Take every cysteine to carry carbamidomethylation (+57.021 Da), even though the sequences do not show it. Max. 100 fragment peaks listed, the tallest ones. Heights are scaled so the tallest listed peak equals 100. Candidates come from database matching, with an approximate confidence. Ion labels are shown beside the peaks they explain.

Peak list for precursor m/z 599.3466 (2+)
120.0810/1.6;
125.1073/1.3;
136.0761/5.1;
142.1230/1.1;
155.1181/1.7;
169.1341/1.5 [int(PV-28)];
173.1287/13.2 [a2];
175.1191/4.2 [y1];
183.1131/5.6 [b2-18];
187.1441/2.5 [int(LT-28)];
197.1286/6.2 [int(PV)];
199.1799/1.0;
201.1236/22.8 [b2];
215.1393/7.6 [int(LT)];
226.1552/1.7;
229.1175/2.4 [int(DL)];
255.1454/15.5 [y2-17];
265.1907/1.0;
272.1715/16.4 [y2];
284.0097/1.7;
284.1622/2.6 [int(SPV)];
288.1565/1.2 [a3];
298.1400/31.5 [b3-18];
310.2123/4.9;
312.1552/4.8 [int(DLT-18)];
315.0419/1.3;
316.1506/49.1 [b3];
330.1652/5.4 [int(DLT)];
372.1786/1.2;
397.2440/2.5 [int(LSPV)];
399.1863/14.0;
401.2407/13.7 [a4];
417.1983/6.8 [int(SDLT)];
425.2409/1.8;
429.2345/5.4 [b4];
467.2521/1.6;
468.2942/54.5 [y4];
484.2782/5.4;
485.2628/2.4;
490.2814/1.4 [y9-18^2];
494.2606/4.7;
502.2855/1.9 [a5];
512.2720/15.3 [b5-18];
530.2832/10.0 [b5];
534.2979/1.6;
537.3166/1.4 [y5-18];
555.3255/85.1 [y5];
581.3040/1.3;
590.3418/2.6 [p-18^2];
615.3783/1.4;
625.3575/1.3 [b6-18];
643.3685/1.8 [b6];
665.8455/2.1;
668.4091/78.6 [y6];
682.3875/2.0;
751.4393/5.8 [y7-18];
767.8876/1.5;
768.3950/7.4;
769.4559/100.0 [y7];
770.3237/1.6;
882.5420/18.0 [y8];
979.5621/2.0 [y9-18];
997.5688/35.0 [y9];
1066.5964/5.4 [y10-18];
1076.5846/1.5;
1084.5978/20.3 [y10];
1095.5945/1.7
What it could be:
1. LSDLTLSPVPR, probability 99%
Formula: C53H92N14O17
Intensity explained: 90%
Bonds covered: 9 of 10
Species: Homo sapiens

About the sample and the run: Species: Homo sapiens. The experiment used HCD for fragmentation.